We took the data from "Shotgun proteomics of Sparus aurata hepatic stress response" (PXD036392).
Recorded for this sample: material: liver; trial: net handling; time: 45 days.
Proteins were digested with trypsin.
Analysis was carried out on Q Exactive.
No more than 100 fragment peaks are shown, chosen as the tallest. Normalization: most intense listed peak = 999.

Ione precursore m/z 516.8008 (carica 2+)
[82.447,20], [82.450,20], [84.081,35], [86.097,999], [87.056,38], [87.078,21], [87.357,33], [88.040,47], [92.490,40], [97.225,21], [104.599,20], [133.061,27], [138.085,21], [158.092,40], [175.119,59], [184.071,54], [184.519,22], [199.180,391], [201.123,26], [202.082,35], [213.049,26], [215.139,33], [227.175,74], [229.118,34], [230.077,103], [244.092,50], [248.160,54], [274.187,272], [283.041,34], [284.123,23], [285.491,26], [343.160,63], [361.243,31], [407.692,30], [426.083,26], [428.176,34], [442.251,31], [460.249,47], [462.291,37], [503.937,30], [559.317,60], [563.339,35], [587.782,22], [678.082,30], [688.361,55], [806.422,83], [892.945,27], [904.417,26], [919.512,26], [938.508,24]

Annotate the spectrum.
248.160 = y2+; 361.243 = y3+; 462.291 = y4+; 563.339 = y5+; 806.422 = y7+; 919.512 = y8+; 227.175 = b2+; 199.180 = a2+; 201.123 = internal-LD-CO; 215.139 = internal-TL; 229.118 = internal-LD; 244.092 = internal-DQ; 84.081 = imm. K-NH3; 86.097 = imm. L/I; 88.040 = imm. D

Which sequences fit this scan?
LLDQTTLTK
Match probability: 0.99

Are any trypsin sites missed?
Zero.

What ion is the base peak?
Ion: imm. L/I. m/z: 86.097. Corresponds to the immonium ion of leucine or isoleucine.